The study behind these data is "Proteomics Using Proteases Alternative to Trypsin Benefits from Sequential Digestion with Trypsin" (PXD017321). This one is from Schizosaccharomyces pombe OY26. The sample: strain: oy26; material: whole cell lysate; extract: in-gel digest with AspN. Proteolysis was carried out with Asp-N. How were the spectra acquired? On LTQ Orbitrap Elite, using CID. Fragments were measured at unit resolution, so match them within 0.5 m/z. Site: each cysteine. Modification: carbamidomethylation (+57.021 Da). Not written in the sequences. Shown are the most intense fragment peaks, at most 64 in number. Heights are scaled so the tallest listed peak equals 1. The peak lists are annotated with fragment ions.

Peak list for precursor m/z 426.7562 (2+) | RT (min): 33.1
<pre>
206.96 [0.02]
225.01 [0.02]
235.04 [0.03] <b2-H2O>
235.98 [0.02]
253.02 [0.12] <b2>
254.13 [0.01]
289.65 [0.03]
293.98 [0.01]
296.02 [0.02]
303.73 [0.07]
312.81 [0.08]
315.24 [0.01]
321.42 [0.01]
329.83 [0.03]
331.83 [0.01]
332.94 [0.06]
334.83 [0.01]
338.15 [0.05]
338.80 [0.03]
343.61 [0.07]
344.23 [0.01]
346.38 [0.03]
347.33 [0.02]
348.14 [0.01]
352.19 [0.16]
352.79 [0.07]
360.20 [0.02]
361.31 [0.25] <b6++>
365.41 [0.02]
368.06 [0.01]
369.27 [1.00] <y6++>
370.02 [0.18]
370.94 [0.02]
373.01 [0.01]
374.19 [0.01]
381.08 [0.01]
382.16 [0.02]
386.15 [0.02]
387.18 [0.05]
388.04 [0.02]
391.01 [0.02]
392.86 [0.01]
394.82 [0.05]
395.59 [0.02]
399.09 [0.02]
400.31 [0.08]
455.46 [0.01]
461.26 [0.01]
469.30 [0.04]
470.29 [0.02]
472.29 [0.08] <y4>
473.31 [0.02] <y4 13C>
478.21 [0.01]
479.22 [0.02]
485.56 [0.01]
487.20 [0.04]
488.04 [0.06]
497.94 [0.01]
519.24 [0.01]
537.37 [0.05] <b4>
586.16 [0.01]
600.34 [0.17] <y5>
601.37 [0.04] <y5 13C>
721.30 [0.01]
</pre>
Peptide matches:
1. DHKRALI | 99%
Modified residues: none; Molecular formula: C37H65N13O10; Precursor mass error: +0.1 ppm; Share of listed intensity explained: 51%; Backbone bonds with an ion: 5 of 6; Source protein: Large ribosomal subunit protein eL14 (rpl14, O94238); Protein's organism: Schizosaccharomyces pombe